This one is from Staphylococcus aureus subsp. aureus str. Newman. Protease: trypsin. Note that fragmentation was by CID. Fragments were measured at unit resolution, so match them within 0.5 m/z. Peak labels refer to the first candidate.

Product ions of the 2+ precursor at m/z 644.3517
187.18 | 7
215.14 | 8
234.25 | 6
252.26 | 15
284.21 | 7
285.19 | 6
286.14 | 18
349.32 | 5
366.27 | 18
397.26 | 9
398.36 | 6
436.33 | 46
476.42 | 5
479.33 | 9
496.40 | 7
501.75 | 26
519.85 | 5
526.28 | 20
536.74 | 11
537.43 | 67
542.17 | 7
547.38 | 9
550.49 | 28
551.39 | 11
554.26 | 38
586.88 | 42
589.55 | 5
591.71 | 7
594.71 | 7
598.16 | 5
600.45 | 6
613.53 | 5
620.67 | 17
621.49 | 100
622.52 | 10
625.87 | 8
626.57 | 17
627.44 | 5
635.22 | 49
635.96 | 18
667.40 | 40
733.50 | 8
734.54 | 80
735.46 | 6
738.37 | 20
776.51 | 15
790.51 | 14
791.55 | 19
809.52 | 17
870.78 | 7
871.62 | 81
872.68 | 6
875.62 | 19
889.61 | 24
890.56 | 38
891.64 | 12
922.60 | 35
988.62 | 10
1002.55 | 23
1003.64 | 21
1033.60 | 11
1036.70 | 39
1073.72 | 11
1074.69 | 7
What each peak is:
252.26,y2
366.27,y3
479.33,y4
550.49,y5
621.49,y6
734.54,y7
871.62,y8
436.33,y8^2
1002.55,y9
1073.72,y10
537.43,y10^2
586.88,y11^2
215.14,b2
286.14,b3
554.26,b5
667.40,b6
738.37,b7
809.52,b8
922.60,b9
1036.70,b10
234.25,y2-H2O
349.32,y3-NH3
791.55,b8-H2O
187.18,a2
526.28,a5
635.22,p-H2O^2
551.39,y5 M+1
622.52,y6 M+1
735.46,y7 M+1
872.68,y8 M+1
1074.69,y10 M+1
Peptide call: DVAMHIAAINPK(+8) (confidence 99%)
Modifications: a heavy SILAC label on K12; Monoisotopic mass: 1286.6896 Da; Explained intensity: 70%; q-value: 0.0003; Organism: Staphylococcus aureus